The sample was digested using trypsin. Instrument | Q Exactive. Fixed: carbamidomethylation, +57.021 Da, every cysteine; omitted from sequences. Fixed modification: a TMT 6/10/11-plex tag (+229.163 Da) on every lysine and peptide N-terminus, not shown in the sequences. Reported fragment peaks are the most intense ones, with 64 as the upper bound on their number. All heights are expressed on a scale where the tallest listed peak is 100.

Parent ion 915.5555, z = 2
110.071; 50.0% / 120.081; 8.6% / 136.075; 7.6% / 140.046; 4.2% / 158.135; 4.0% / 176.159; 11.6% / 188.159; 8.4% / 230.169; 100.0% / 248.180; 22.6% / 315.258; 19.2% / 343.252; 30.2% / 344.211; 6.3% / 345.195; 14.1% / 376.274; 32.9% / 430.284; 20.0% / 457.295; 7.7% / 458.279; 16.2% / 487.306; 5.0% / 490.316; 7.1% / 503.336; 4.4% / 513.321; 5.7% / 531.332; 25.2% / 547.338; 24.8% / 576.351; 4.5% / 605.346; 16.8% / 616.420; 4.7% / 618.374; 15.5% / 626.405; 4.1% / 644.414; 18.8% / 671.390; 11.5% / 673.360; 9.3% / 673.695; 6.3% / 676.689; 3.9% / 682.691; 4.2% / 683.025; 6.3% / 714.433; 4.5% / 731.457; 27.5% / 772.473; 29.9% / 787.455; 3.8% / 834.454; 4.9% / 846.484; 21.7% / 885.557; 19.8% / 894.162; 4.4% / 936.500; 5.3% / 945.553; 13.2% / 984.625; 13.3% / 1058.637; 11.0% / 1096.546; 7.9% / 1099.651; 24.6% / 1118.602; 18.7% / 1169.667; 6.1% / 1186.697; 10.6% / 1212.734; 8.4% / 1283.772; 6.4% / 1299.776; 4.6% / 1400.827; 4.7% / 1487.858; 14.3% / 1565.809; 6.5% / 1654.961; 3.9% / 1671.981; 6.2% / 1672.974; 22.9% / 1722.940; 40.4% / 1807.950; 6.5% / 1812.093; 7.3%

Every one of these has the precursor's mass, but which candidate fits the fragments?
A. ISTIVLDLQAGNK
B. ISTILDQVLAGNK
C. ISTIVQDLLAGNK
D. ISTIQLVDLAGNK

Pick D, ISTIQLVDLAGNK. b and y ions matched to peaks: 14 for A, 16 for B, 16 for C and 22 for D.

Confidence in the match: almost certain, 99%
Assigned peaks:
230.169 whole tag
315.258 a1
343.252 b1
376.274 y1
430.284 b2
490.316 y2
503.336 a3
513.321 b3-18
531.332 b3
547.338 y3
616.420 a4
618.374 y4
626.405 b4-18
644.414 b4
714.433 y5-17
731.457 y5
772.473 b5
846.484 y6
885.557 b6
945.553 y7
984.625 b7
1058.637 y8
1099.651 b8
1169.667 y9-17
1186.697 y9
1212.734 b9
1283.772 b10
1299.776 y10
1400.827 y11
1487.858 y12